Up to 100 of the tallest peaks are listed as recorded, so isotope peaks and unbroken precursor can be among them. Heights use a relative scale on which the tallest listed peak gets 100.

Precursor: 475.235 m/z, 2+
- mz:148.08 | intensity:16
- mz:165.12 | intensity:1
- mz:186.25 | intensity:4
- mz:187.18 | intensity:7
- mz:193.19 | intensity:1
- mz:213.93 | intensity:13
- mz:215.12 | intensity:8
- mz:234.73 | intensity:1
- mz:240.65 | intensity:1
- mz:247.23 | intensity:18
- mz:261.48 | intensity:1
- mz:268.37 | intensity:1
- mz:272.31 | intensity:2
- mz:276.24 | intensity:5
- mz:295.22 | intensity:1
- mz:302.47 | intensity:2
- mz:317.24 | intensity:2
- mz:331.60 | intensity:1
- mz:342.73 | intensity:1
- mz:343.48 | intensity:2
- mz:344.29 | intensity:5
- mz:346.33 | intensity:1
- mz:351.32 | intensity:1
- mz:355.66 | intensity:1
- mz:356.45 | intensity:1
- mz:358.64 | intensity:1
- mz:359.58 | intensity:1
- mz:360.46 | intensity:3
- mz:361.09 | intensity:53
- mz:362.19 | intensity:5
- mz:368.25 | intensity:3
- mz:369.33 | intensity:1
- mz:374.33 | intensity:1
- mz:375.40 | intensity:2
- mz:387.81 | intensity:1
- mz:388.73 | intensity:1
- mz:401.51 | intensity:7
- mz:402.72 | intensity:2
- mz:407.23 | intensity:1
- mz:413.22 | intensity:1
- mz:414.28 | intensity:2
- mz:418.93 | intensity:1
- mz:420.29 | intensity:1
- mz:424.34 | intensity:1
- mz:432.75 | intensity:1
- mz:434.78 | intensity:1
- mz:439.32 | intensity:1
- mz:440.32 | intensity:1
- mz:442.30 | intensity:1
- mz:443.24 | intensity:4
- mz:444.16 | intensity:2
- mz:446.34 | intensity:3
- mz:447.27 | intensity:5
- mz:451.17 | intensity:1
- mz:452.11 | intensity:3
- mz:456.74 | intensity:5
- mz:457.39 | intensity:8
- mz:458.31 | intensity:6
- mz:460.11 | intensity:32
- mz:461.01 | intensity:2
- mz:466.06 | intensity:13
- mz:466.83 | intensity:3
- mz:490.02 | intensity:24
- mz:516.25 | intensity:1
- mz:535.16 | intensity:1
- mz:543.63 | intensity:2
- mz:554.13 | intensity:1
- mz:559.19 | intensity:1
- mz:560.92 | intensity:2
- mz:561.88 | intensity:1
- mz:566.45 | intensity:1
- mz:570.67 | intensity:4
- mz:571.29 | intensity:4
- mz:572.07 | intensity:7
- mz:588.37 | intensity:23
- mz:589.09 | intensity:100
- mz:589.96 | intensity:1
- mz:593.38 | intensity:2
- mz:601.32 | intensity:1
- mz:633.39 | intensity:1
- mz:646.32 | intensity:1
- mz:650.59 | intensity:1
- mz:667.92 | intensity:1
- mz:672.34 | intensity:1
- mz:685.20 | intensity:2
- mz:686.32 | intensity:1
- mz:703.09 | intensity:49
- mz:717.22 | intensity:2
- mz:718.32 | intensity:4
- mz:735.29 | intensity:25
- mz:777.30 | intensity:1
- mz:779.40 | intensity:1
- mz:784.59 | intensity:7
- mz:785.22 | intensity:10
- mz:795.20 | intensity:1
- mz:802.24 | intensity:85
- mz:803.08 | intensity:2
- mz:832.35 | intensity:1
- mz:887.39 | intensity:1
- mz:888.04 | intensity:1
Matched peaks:
y1 +E: 148.08
y2 +V: 247.23
y3 +N: 361.09
y4 +V: 460.11
y5 +Q: 588.37
y6 +F: 735.29
b4: 490.02
b5 +V: 589.09
b6 +N: 703.09
b7 +V: 802.24
y4-NH3: 443.24
y6-H2O: 717.22
y6-NH3: 718.32
b5-NH3: 572.07
b6-H2O: 685.20
b7-NH3: 785.22
a2: 187.18
prec-H2O²⁺: 466.06
y4 13C: 461.01
b5 13C: 589.96
b6-H2O 13C: 686.32
b7 13C: 803.08
Peptide: DVFQVNVE
Assignment confidence: 0.99
Chemical formula: C42H64N10O15; Calculated monoisotopic mass: 948.4553 Da; Intensity explained: 74%; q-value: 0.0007; Observed mass: 948.455 Da

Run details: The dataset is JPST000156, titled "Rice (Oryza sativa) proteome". In terms of species, the sample is from Oryza sativa. Digestion was done with trypsin. The fragmentation method was CID, and the measurements were made on LTQ Orbitrap. Fragments were measured at unit resolution, so match them within 0.5 m/z.